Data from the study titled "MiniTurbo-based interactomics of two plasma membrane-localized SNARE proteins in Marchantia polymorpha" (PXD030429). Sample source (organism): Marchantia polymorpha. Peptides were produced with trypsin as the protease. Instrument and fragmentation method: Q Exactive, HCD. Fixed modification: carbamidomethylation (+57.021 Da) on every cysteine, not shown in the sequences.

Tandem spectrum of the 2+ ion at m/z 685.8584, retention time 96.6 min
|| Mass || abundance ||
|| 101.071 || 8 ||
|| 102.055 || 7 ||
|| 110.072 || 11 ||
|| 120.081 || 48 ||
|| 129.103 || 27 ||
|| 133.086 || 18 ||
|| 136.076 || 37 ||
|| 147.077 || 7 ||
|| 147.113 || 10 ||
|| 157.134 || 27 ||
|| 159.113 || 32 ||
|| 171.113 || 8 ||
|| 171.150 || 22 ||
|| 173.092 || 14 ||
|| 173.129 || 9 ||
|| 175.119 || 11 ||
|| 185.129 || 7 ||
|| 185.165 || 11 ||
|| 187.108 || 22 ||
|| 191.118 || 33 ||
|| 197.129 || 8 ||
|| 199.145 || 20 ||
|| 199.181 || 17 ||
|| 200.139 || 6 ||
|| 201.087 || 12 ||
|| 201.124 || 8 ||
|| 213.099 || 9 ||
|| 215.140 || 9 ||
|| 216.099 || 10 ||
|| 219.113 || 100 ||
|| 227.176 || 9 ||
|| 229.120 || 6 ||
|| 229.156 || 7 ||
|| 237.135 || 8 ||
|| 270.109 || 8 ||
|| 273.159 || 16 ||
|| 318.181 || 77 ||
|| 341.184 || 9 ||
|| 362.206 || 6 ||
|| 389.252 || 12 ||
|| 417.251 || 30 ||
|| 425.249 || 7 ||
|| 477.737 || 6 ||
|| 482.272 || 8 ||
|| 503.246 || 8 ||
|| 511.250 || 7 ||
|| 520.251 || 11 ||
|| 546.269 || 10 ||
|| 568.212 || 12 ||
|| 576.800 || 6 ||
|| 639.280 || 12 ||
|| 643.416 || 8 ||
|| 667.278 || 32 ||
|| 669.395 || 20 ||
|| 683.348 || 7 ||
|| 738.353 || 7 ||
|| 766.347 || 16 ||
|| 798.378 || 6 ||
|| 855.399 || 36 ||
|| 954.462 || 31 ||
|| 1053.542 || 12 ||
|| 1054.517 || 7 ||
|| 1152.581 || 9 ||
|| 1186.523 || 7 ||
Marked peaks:
- y4, 425.249
- y5, 482.272
- y7, 683.348
- y8, 798.378
- y9, 855.399
- y10, 954.462
- y10^2, 477.737
- y11, 1053.542
- y12^2, 576.800
- b2, 219.113
- b3, 318.181
- b4, 417.251
- y2-18, 171.113
- a2, 191.118
- a4, 389.252
- internal VV-28, 171.150
- internal VV, 199.145
- internal HV, 237.135
- Imm-H, 110.072
- Imm-F, 120.081
Peptide matches:
1) AFVVVGDSNGHVGL | 99%
Mods: none; Chemical formula: C61H95N17O19; Bond coverage: 8 of 13; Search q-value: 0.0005; Stretches of unproven order: A1-F2, S8-N9, H11-L14